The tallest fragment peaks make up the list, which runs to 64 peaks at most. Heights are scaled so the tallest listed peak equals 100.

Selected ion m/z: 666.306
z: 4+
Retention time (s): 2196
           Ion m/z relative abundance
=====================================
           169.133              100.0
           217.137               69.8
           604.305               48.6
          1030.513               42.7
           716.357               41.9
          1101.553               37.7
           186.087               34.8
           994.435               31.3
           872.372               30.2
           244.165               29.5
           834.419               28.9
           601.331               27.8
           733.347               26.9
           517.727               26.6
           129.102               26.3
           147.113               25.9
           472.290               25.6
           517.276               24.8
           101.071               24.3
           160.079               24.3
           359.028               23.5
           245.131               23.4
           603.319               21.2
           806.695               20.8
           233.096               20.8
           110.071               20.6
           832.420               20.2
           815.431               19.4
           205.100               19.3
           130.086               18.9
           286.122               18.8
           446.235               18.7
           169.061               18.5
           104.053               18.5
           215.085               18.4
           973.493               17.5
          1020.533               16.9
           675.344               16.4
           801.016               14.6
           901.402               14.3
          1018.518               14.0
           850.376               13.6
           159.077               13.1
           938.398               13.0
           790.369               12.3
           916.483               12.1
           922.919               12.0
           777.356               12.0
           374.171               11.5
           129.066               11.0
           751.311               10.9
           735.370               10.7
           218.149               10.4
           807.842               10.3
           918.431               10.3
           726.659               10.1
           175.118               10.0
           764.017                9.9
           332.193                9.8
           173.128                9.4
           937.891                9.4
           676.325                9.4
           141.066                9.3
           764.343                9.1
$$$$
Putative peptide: LMEIAQQQHAQQQTAGADASANNAK plus a potassium ion in place of a proton (+37.956 Da), site not determined
Confidence in the match: 90%
Neutral mass: 2661.195 Da
Peak labels:
101.07: imm Q
104.05: imm M
110.07: imm H
129.10: y1-H2O
130.09: y1-NH3
147.11: y1
217.14: a2
218.15: y2
245.13: b2
332.19: y3
446.24: y4
517.28: y5
604.31: y6
675.34: y7
790.37: y8
806.70: y23^3+
850.38: y24^3+
901.40: b16^2+
918.43: y10
994.44: b18^2+

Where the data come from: The sample was digested using trypsin. MS instrument: Q Exactive HF | fragmentation: HCD.